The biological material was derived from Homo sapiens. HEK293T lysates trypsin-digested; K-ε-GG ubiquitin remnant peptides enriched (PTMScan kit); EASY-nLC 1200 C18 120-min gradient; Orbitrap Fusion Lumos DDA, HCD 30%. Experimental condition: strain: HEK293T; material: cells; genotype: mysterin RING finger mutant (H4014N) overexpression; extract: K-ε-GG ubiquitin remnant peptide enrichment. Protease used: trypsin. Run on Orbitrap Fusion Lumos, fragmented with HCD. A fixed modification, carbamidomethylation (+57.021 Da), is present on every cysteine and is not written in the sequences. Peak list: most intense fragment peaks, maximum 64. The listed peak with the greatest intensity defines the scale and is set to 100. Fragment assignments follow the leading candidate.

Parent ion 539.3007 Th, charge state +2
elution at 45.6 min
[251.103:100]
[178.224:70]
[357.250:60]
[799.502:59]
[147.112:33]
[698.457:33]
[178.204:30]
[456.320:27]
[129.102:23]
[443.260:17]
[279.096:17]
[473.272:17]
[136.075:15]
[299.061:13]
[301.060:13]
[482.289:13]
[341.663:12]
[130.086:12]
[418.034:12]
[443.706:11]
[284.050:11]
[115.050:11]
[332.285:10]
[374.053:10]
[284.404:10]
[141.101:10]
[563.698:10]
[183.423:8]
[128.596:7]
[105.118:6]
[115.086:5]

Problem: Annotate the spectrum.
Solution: 147.112 (y(1) +K), 357.250 (y(3) +PI), 456.320 (y(4) +V), 698.457 (y(5) +K[GG]), 799.502 (y(6) +T), 279.096 (b(2) +DY), 129.102 (y(1)-H2O), 130.086 (y(1)-NH3), 473.272 (y(7)-NH3^2), 251.103 (a(2)), 443.260 (internal-TK[GG]V), 136.075 (imm(Y))

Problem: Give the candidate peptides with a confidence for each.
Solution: {"DYTK[GG]VPIK": "almost certain, 99%"}

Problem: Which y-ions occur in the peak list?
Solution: y1, y3, y4, y5 and y6.

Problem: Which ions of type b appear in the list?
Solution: b2.

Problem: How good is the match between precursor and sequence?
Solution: Since the calculated m/z is 539.3006, the error works out to +0.2 ppm.